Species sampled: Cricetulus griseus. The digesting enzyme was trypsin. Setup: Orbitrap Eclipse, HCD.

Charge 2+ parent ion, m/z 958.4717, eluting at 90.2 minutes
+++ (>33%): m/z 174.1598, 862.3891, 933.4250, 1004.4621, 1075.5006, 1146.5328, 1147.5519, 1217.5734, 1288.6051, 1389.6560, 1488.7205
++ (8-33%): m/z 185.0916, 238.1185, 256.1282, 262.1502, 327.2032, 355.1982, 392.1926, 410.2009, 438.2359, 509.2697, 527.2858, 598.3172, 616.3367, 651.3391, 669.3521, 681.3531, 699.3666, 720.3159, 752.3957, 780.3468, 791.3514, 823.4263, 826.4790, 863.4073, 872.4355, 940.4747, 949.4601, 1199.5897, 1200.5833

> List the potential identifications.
{"TAPSAVTAAAAAAAAAEEESR": "99%"}

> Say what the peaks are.
185.0916 int. PS, 238.1185 int. APS-H2O, 256.1282 int. APS, 262.1502 y2, 355.1982 int. PSAV, 410.2009 b5-H2O, 509.2697 b6-H2O, 527.2858 b6, 681.3531 b8-H2O, 699.3666 b8, 720.3159 y6, 752.3957 b9-H2O, 791.3514 y7, 823.4263 b10-H2O, 862.3891 y8, 872.4355 y19^2+, 933.4250 y9, 949.4601 prec-H2O^2+, 1004.4621 y10, 1075.5006 y11, 1146.5328 y12, 1217.5734 y13, 1288.6051 y14, 1389.6560 y15, 1488.7205 y16

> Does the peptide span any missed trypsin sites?
Missed cleavages: none.

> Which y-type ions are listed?
y2, y6, y7, y8, y9, y10, y11, y12, y13, y14, y15, y16 and y19.

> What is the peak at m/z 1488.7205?
At m/z 1488.7205: y16, corresponding to the last 16 residues (VTAAAAAAAAAEEESR), charge 1+.

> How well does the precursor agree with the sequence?
That is an error of +0.3 ppm, since the calculated m/z is 958.4714.